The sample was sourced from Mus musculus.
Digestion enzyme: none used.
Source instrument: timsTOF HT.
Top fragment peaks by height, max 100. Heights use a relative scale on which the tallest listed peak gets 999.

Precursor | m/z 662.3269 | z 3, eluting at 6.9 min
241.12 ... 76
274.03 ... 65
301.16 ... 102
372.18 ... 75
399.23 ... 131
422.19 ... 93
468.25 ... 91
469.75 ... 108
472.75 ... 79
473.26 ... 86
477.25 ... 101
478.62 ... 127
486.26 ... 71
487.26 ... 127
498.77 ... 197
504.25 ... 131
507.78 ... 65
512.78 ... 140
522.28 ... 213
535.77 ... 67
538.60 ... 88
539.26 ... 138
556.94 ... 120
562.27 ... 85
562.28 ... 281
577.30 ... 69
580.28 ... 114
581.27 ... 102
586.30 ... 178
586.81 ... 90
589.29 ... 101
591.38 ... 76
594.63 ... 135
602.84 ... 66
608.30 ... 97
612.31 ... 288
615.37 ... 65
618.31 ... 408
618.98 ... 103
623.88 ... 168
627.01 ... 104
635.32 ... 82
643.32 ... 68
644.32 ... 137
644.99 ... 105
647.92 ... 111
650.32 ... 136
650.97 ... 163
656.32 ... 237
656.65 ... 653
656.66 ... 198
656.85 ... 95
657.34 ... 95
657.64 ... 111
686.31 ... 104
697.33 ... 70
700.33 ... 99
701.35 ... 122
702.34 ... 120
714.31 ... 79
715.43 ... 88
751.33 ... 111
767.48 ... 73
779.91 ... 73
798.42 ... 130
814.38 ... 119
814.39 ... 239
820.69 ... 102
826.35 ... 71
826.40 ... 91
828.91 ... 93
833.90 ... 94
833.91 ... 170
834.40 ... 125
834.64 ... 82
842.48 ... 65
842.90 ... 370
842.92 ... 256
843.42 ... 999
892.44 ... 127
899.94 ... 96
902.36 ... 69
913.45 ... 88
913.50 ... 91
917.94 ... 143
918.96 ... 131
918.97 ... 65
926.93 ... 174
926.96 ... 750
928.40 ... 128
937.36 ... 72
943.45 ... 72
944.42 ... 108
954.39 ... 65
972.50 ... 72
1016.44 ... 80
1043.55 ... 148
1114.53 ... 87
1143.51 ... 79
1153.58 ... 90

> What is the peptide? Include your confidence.
EKKEVVEEAENGRDAPAN
Probability correct: 0.99

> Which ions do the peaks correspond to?
241.12 → b2-NH3
301.16 → y3
372.18 → y4
477.25 → b8-H2O²⁺
486.26 → b8²⁺
512.78 → b9-H2O²⁺
577.30 → b10-H2O²⁺
586.30 → b10²⁺
643.32 → y6
656.32 → prec-H2O³⁺
656.65 → prec-NH3³⁺
686.31 → y13²⁺
700.33 → y7
814.38 → y8
833.91 → b15-H2O²⁺
834.40 → b15-NH3²⁺
842.48 → b7
842.90 → b15²⁺
917.94 → b17-H2O²⁺
926.96 → b17²⁺
943.45 → y9
1143.51 → y11
1153.58 → b10-H2O

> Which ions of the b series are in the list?
b7, b8, b10, b15 and b17.